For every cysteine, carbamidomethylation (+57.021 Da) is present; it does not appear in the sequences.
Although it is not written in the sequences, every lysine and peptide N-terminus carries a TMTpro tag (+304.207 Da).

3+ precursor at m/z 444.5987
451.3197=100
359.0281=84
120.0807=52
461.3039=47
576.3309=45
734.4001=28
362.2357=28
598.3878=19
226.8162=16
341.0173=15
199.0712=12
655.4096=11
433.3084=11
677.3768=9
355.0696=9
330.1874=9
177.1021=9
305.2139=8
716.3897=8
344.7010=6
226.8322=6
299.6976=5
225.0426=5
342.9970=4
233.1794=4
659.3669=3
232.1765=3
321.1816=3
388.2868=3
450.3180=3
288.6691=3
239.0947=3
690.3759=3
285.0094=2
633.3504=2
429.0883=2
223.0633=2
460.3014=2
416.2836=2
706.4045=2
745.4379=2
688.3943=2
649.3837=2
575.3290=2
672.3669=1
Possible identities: {"GVDTGFK": 0.99}
Modified residues: only the fixed ones
Chemical formula: C48[13C]14H100N10[15N]4O17
Error: +0.1 ppm
Intensity explained: 63%
Cleavages seen: 6 of 6
Annotation:
- y1, 451.3197
- y2, 598.3878
- y2++, 299.6976
- y3, 655.4096
- b1, 362.2357
- b2, 461.3039
- b3, 576.3309
- b4, 677.3768
- b5, 734.4001
- b4-H2O, 659.3669
- b5-H2O, 716.3897
- a2, 433.3084
- a4, 649.3837
- a5, 706.4045
- imm(F), 120.0807
- cleaved tag, 305.2139

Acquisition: Digest: trypsin. The instrument in this experiment was Orbitrap Fusion Lumos.